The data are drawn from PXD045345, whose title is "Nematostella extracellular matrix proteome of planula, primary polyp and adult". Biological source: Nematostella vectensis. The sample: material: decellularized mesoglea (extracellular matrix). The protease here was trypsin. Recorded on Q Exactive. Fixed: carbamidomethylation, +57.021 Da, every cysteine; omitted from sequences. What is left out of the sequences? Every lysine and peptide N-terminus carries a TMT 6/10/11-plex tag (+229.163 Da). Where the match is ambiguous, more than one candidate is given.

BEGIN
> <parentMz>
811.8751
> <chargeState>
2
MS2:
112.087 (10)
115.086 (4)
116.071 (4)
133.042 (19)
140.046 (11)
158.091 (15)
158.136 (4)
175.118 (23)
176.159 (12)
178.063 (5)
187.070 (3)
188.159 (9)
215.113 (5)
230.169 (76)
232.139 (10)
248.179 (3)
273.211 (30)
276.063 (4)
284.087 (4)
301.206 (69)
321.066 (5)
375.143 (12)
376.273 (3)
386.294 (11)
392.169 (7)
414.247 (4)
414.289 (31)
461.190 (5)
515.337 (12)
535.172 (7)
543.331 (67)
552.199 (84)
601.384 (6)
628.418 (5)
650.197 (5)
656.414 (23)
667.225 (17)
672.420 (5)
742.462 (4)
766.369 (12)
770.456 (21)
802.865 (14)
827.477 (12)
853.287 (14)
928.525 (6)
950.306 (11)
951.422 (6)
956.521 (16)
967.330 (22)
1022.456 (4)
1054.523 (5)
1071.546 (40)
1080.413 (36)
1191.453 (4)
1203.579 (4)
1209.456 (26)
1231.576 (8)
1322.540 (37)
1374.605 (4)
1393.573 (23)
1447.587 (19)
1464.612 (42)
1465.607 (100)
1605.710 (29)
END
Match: ALELNGEDCCGR [99%]
Mods: only the fixed ones; Formula: C61[13C]4H108N19[15N]O24S2; Calculated mass: 1621.7391 Da; Precursor error: -2.1 ppm; Cleavages seen: 11 of 11; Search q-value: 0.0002; Organism: Nematostella vectensis; Observed mass: 1621.736 Da
Assignments: y4 = 552.199, tag ion = 230.169, b1 = 301.206, b3 = 543.331, b8 = 1071.546, y11 = 1322.540, y9 = 1080.413, b2 = 414.289, a1 = 273.211, y10 = 1209.456, y1 = 175.118, b4 = 656.414, y8 = 967.330, b5 = 770.456, Imm-C(cam) = 133.042, y5 = 667.225, b7 = 956.521, y1-NH3 = 158.091, y7 = 853.287, parent-H2O++ = 802.865, y3-NH3 = 375.143, b6 = 827.477, a3 = 515.337, a2 = 386.294, y8-NH3 = 950.306, y2 = 232.139, Imm-R-NH3 = 112.087, b9 = 1231.576, y4-NH3 = 535.172, y3 = 392.169, a7 = 928.525, y2-NH3 = 215.113, y5-NH3 = 650.197, a4 = 628.418, b8-NH3 = 1054.523, int. CC = 321.066, a9 = 1203.579, int. DC = 276.063, a5 = 742.462, y10-H2O = 1191.453, int. GE = 187.070